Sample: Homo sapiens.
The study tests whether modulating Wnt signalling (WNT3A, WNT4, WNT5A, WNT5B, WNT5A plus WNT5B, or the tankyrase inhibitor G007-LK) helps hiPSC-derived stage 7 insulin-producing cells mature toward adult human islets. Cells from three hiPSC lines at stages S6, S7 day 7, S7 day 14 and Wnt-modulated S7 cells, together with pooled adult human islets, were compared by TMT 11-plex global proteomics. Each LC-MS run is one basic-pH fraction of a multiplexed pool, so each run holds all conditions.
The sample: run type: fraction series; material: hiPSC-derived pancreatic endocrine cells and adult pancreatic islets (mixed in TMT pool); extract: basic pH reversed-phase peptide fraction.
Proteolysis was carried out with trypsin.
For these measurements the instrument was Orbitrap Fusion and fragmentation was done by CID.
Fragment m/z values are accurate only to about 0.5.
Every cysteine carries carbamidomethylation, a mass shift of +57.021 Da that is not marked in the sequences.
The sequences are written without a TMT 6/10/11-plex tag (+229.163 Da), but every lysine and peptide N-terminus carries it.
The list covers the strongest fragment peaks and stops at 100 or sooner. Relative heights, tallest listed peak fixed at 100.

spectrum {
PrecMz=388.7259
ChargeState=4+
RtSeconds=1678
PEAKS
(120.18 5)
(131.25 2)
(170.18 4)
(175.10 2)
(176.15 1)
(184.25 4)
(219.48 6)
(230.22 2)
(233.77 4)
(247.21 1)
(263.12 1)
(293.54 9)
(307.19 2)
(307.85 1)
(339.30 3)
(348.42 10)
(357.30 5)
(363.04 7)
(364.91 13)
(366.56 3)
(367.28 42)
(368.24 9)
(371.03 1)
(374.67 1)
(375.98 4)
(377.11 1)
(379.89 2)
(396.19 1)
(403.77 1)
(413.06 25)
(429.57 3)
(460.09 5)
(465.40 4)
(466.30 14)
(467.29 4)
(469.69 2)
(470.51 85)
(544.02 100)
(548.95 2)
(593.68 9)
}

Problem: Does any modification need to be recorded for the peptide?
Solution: No.

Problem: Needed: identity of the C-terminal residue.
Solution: R, that is, arginine.

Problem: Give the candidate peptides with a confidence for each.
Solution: HVFDEYKR
Estimated probability: 90%

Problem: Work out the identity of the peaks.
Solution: [(348.42, "y3++"), (413.06, "y4++"), (470.51, "y5++"), (544.02, "y6++"), (593.68, "y7++"), (367.28, "b1"), (184.25, "b1++"), (466.30, "b2"), (233.77, "b2++"), (307.19, "b3++"), (364.91, "b4++"), (339.30, "a1"), (120.18, "imm F"), (368.24, "b1 13C"), (467.29, "b2 13C")]